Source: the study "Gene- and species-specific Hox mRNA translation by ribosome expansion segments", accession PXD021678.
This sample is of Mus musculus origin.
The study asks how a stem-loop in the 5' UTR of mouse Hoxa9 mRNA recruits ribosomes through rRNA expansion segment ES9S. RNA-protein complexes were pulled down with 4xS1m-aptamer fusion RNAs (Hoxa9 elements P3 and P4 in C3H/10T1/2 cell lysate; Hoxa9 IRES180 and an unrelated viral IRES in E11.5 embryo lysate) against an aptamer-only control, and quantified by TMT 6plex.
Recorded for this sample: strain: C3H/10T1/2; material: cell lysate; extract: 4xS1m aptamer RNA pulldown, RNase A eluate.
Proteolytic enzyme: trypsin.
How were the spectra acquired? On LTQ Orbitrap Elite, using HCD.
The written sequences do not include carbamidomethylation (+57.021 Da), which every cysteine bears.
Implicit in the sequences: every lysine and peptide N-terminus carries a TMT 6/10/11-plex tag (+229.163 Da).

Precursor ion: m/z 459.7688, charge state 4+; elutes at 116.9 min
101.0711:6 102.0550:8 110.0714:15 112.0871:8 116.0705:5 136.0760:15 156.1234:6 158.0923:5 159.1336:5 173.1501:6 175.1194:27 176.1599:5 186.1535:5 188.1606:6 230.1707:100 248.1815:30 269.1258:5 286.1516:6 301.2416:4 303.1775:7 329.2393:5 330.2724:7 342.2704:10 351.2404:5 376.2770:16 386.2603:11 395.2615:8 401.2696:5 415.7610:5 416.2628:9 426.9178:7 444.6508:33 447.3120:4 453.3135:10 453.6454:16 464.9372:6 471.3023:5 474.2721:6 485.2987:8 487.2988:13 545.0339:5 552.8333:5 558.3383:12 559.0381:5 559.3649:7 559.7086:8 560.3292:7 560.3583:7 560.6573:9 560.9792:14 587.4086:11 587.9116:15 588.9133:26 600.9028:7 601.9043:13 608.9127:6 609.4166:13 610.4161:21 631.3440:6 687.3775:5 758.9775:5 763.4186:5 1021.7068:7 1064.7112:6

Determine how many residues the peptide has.
Residue count: 11.

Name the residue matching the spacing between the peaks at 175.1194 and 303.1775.
Spacing 128.0581 -> glutamine (Q), residue mass 128.0586.

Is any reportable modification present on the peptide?
The answer is no.

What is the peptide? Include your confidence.
NKERYEAAIQR - 99%

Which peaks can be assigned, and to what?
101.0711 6 imm Q
102.0550 8 imm E
110.0714 15 n/a
112.0871 8 imm R-NH3
116.0705 5 n/a
136.0760 15 imm Y
156.1234 6 n/a
158.0923 5 y1-NH3
159.1336 5 n/a
173.1501 6 n/a
175.1194 27 y1
176.1599 5 n/a
186.1535 5 n/a
188.1606 6 n/a
230.1707 100 whole tag
248.1815 30 n/a
269.1258 5 n/a
286.1516 6 y2-NH3
301.2416 4 n/a
303.1775 7 y2
329.2393 5 n/a
330.2724 7 n/a
342.2704 10 n/a
351.2404 5 b2++
376.2770 16 n/a
386.2603 11 n/a
395.2615 8 n/a
401.2696 5 n/a
415.7610 5 b3++
416.2628 9 y3
426.9178 7 b6+++
444.6508 33 n/a
447.3120 4 n/a
453.3135 10 n/a
453.6454 16 n/a
464.9372 6 n/a
471.3023 5 n/a
474.2721 6 b8+++
485.2987 8 b4-NH3++
487.2988 13 y4
545.0339 5 n/a
552.8333 5 n/a
558.3383 12 y5
559.0381 5 n/a
559.3649 7 n/a
559.7086 8 n/a
560.3292 7 n/a
560.3583 7 n/a
560.6573 9 n/a
560.9792 14 n/a
587.4086 11 n/a
587.9116 15 n/a
588.9133 26 n/a
600.9028 7 n/a
601.9043 13 n/a
608.9127 6 n/a
609.4166 13 n/a
610.4161 21 n/a
631.3440 6 n/a
687.3775 5 y6
758.9775 5 n/a
763.4186 5 n/a
1021.7068 7 n/a
1064.7112 6 n/a

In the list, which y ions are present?
y1, y2, y3, y4, y5 and y6.